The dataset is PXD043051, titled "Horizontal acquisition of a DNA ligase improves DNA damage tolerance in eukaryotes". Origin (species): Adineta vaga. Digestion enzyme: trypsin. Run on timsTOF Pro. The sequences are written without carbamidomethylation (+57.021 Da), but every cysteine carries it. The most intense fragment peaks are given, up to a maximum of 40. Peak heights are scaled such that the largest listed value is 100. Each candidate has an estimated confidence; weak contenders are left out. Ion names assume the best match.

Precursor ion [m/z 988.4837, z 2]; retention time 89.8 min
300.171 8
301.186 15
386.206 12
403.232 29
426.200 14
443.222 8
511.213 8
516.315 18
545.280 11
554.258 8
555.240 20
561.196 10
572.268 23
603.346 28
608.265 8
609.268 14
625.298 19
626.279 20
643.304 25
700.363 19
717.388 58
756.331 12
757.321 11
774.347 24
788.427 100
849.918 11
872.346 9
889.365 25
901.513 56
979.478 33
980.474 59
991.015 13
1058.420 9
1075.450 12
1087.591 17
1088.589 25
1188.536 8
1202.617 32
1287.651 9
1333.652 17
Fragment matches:
y3	403.23
y4	516.32
y5	603.35
y6	717.39
y7	788.43
y8	901.51
y9	1087.59
y10	1202.62
y11	1333.65
b5	443.22
b6	572.27
b7	643.30
b8	774.35
b9	889.37
b10	1075.45
b11	1188.54
y3-17	386.21
y6-17	700.36
b5-17	426.20
b6-18	554.26
b6-17	555.24
b7-18	625.30
b7-17	626.28
b8-18	756.33
b8-17	757.32
b9-17	872.35
b10-17	1058.42
precursor-18(2+)	979.48
internal WL	300.17
Plausible peptides:
  GTGLNEAMDWLANSLQQK	near certain
Calculated monoisotopic mass: 1974.9469 Da
Precursor mass error: +3.0 ppm
Matched intensity: 79%
Bond coverage: 11 of 17
Precursor neutral mass: 1974.953 Da